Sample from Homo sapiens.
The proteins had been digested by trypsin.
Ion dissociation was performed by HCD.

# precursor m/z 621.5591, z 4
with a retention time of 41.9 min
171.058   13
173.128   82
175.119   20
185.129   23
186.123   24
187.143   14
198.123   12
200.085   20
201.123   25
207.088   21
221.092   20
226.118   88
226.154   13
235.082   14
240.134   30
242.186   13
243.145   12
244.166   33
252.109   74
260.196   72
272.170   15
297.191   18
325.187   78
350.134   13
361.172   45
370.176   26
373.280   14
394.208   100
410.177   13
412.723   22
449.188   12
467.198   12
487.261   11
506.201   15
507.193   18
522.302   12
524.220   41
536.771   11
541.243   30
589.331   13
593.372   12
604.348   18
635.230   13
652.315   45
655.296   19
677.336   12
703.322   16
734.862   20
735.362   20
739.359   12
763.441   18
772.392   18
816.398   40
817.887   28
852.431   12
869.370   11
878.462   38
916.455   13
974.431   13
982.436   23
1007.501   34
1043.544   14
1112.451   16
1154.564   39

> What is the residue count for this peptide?
A total of 22 residues.

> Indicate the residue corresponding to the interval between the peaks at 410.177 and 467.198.
Difference 57.021, in line with glycine (G) (residue mass 57.021).

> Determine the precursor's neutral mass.
Using (m/z − 1.00728) × 4, the mass is 2482.207 Da.

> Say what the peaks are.
y2 +LK (260.196); y3 +I (373.280); y3++ (187.143); y7 (878.462); y8 +E (1007.501); y9 +F (1154.564); y12++ +GEK (734.862); y13++ +Y (816.398); y15++ +SI (916.455); b2 +HN (252.109); b4 +GT (410.177); b5 +G (467.198); b6 +G (524.220); b7 +K (652.315); b8++ +S (370.176); b9 +I (852.431); b18++ (982.436); b18+++ (655.296); y2-H2O (242.186); b2-NH3 (235.082); b5-H2O (449.188); b6-NH3 (507.193); b8-H2O++ (361.172); int SI-CO (173.128); int GK (186.123); int SI (201.123); int YG (221.092); int GGK (243.145); int YGE (350.134); y12++ M+1 (735.362)

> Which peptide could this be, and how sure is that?
1. HNGTGGKSIYGEKFEDENFILK | firm

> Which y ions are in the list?
y2, y3, y7, y8, y9, y12, y13 and y15.

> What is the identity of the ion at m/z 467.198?
The m/z 467.198 peak is b5, meaning the first 5 residues (HNGTG), charge 1+.

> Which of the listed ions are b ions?
b2, b4, b5, b6, b7, b8, b9 and b18.

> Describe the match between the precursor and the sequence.
Theory gives m/z 621.5605; the error is then -2.2 ppm.